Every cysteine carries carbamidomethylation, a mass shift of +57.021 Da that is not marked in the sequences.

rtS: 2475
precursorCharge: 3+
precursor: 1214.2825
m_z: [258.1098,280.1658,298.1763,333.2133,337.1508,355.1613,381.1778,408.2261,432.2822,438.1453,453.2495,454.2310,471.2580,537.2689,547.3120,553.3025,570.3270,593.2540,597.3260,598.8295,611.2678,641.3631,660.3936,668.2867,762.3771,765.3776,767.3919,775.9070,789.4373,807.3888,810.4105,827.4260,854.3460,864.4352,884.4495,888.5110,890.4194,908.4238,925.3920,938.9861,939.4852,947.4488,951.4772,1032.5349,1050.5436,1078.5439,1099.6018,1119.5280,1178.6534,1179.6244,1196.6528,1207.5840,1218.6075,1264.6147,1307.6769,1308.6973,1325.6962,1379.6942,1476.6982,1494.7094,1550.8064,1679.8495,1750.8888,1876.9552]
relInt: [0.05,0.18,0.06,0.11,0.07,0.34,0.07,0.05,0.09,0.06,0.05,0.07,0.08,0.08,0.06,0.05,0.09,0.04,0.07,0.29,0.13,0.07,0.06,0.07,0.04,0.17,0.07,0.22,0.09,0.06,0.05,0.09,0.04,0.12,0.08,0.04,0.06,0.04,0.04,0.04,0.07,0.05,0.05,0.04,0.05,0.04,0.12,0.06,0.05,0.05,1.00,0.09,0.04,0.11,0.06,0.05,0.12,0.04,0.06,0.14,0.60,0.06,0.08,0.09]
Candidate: VSAVNVAGEGPPGETEPVTVAEPQEPPNVELDVSVK (0.99)
Mods: none
Precursor error: +2.8 ppm
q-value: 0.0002
Neutral mass: 3639.826 Da
Order taken from the database: V1-N5, G8-E9, P11-E14, T15-E16, P17-V20, P23-Q24, P27-N28, S34-K36
Ions assigned: 1196.6528 -> y11 | 1550.8064 -> y14 | 355.1613 -> internal-EPQ | 598.8295 -> y11^2 | 775.9070 -> y14^2 | 280.1658 -> internal-PVT-H2O | 1494.7094 -> b16 | 611.2678 -> internal-PPGETE | 1099.6018 -> y10 | 1325.6962 -> y12 | 1264.6147 -> b14 | 333.2133 -> y3 | 827.4260 -> b9 | 789.4373 -> y7 | 570.3270 -> b6 | 432.2822 -> y4 | 884.4495 -> b10 | 537.2689 -> internal-PPNVE | 1750.8888 -> y16 | 471.2580 -> b5 | 767.3919 -> y14-NH3^2 | 381.1778 -> internal-EGPP | 597.3260 -> internal-PVTVAE | 641.3631 -> b7 | 454.2310 -> b5-NH3 | 337.1508 -> internal-EPQ-H2O | 660.3936 -> y6 | 1679.8495 -> y15 | 1307.6769 -> y12-H2O | 298.1763 -> internal-PVT | 1476.6982 -> b16-H2O | 547.3120 -> y5 | 408.2261 -> internal-PPNV | 258.1098 -> internal-QE | 1179.6244 -> y11-NH3 | 1178.6534 -> y11-H2O | 553.3025 -> b6-NH3 | 453.2495 -> b5-H2O | 888.5110 -> y8

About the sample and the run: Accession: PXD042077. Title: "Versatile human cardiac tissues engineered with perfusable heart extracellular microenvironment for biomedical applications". The biological source of the sample is Sus scrofa domesticus. Experimental condition: material: decellularized heart extracellular matrix hydrogel. Proteolysis was carried out with trypsin. Instrument: Q Exactive HF; fragmentation: HCD.